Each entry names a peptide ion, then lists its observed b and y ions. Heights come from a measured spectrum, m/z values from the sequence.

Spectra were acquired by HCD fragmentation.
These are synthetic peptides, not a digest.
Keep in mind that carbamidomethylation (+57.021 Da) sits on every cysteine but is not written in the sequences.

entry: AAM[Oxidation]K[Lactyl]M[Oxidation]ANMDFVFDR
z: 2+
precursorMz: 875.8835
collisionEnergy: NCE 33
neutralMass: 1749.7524
masses: [143.081,175.119,290.117,290.146,437.214,490.233,536.283,631.271,637.268,683.351,798.378,822.348,929.419,1043.462,1114.499,1261.534,1461.621,1461.650]
heights: [0.231,1.000,0.190,0.149,0.458,0.084,0.241,0.118,0.066,0.453,0.307,0.066,0.326,0.428,0.897,0.302,0.192,0.192]
label: ["b2","y1","b3","y2","y3","b4","y4","y10++","b5","y5","y6","b7","y7","y8","y9","y10","b12","y11"]

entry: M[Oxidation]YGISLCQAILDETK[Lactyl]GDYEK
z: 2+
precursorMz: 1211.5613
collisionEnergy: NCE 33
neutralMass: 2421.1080
masses: [147.113,276.155,311.106,368.127,439.219,481.212,554.246,568.244,611.267,811.383,912.431,1041.474,1156.500,1269.584,1382.669,1453.706]
heights: [0.207,0.144,1.000,0.688,0.269,0.160,0.114,0.079,0.456,0.390,0.357,0.286,0.393,0.441,0.187,0.218]
label: ["y1","y2","b2","b3","y3","b4","y4","b5","y5","y6","y7","y8","y9","y10","y11","y12"]

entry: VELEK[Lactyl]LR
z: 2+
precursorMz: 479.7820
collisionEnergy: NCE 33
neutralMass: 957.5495
masses: [175.119,229.118,288.203,309.184,342.202,365.727,488.319,617.362,730.446,859.488]
heights: [0.216,0.411,0.117,0.018,0.015,0.020,0.257,0.518,1.000,0.382]
label: ["y1","b2","y2","y4++","b3","y5++","y3","y4","y5","y6"]

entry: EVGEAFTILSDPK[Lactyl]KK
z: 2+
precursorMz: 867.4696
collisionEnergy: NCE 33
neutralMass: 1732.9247
masses: [147.113,229.118,275.208,286.140,415.182,572.377,660.382,687.404,753.414,774.436,887.520,1000.604,1047.536,1101.651,1248.720,1319.757,1505.821]
heights: [0.330,0.137,0.094,0.115,0.041,1.000,0.070,0.164,0.067,0.315,0.586,0.280,0.119,0.495,0.462,0.282,0.099]
label: ["y1","b2","y2","b3","b4","y4","y11++","y5","y13++","y6","y7","y8","b10","y9","y10","y11","y13"]

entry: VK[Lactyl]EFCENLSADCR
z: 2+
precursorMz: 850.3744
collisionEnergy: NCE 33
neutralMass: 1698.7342
masses: [175.119,300.192,429.234,576.303]
heights: [0.272,1.000,0.607,0.048]
label: ["y1","b2","b3","b4"]